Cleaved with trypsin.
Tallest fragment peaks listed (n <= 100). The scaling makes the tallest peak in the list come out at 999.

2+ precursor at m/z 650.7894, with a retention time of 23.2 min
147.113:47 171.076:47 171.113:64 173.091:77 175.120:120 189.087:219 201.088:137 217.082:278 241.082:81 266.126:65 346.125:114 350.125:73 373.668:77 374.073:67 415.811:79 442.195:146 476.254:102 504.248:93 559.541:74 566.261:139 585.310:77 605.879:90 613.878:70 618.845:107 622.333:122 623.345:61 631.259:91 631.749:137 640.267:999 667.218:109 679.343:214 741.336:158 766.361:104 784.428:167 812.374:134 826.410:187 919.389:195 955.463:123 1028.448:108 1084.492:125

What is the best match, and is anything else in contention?
SEEEFINAM[Oxidation]SK
Confidence: near certain
Could also be: -

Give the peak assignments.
{"147.113": "y1", "189.087": "a2", "217.082": "b2", "346.125": "b3", "504.248": "int(EFIN)", "566.261": "y5", "679.343": "y6", "826.410": "y7", "955.463": "y8", "1084.492": "y9"}

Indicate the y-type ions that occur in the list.
y1, y5, y6, y7, y8 and y9.

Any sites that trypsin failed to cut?
No, none.

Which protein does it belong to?
Thioredoxin O1, mitochondrial (At2g35010, O64764), residues 91 to 101; the same sequence is also encoded elsewhere (other genes: 1).

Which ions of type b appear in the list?
b2 and b3.